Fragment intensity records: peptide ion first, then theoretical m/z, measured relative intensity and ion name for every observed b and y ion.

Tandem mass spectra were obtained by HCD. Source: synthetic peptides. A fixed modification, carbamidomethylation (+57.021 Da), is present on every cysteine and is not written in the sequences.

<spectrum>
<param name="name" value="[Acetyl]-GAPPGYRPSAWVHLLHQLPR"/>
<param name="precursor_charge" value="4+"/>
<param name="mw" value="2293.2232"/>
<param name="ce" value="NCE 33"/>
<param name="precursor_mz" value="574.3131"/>
<mz>171.0764 175.1190 268.1292 272.1717 325.6903 382.2323 385.2558 438.7743 507.3038 513.3143 644.0234 650.3733 676.3744 708.7253 763.4573 777.4386 876.5414 1013.6003 1014.0579</mz>
<intensity>5 2 3 5 12 3 5 5 13 13 9 27 100 25 25 2 12 5 4</intensity>
<annotation>"b2" "y1" "b3" "y2" "y5++" "y6++" "y3" "y7++" "y8++" "y4" "y16+++" "y5" "y17+++" "y18+++" "y6" "y13++" "y7" "y8" "y17++"</annotation>
</spectrum>

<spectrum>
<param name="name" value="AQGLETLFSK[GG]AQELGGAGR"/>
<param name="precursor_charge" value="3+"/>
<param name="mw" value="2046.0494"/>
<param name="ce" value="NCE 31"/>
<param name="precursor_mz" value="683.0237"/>
<mz>175.1190 200.1030 232.1404 257.1244 265.6559 303.1775 330.1772 360.1990 370.2085 394.2065 417.2205 429.7250 499.2511 530.3045 550.7940 594.3100 595.3142 600.2988 630.8328 659.3471 667.8442 713.3828 724.3862 759.3834 774.9101 787.4057 839.4314 844.4361 858.4428 860.4512 895.9734 924.4841 947.4833 1100.5807 1187.6127 1189.6212 1260.6583 1334.6812 1447.7653</mz>
<intensity>7 76 12 48 2 7 4 20 8 2 100 1 5 65 14 24 4 4 1 69 33 5 12 2 17 52 18 1 62 6 8 34 2 13 27 6 1 17 3</intensity>
<annotation>"y1" "b2" "y2" "b3" "y6++" "y3" "y7++" "y4" "b4" "y8++" "y5" "y9++" "b5" "y6" "y10++" "y11++" "b10++" "b6" "b11++" "y7" "y12++" "b7" "y13++" "b13++" "y14++" "y8" "y15++" "b15++" "y9" "b8" "y16++" "y17++" "b9" "y10" "y11" "b10" "b11" "y12" "y13"</annotation>
</spectrum>

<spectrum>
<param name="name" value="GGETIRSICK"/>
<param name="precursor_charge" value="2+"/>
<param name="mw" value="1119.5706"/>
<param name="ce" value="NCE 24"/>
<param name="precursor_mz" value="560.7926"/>
<mz>115.0502 147.1128 244.0928 307.1435 345.1405 439.2498 487.7398 503.7711 507.2596 532.2819 614.3256 663.3607 701.3577 776.4447 814.4418 877.4924 974.4724</mz>
<intensity>4 49 6 83 14 43 16 19 14 6 7 25 8 8 100 41 78</intensity>
<annotation>"b2" "y1" "b3" "y2" "b4" "y7++" "b9++" "y8++" "y4" "y9++" "b6" "y5" "b7" "y6" "b8" "y7" "b9"</annotation>
</spectrum>

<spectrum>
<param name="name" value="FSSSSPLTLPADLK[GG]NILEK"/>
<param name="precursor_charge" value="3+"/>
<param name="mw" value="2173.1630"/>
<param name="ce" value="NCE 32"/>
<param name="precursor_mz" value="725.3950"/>
<mz>147.1128 235.1077 276.1554 322.1397 389.2395 496.2038 502.3235 543.8113 616.3665 627.8563 684.3983 706.3406 734.9221 807.3883 839.9905 858.5043 883.5065 920.4724 970.5386 971.5884 1014.0546 1086.6154 1157.6525 1254.7052 1367.7893 1468.8369</mz>
<intensity>7 19 8 2 8 2 3 2 12 45 6 2 3 3 19 11 4 1 1 10 2 11 8 100 10 8</intensity>
<annotation>"y1" "b2" "y2" "b3" "y3" "b5" "y4" "y8++" "y5" "y10++" "y11++" "b7" "y12++" "b8" "y14++" "y6" "y15++" "b9" "y17++" "y7" "y18++" "y8" "y9" "y10" "y11" "y12"</annotation>
</spectrum>

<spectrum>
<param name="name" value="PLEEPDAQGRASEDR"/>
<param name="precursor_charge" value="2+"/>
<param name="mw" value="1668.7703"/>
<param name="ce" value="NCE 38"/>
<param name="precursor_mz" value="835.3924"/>
<mz>175.1190 211.1441 290.1459 340.1867 469.2293 495.2416 506.2205 577.2576 601.2814 665.8027 681.3090 730.3240 786.8661 989.4759 1201.5557 1380.6390 1495.6659</mz>
<intensity>88 42 47 33 26 100 12 16 65 28 9 14 9 7 2 9 16</intensity>
<annotation>"y1" "b2" "y2" "b3" "b4" "y9++" "y4" "y5" "y11++" "y12++" "b6" "y13++" "y14++" "y9" "y11" "b13" "b14"</annotation>
</spectrum>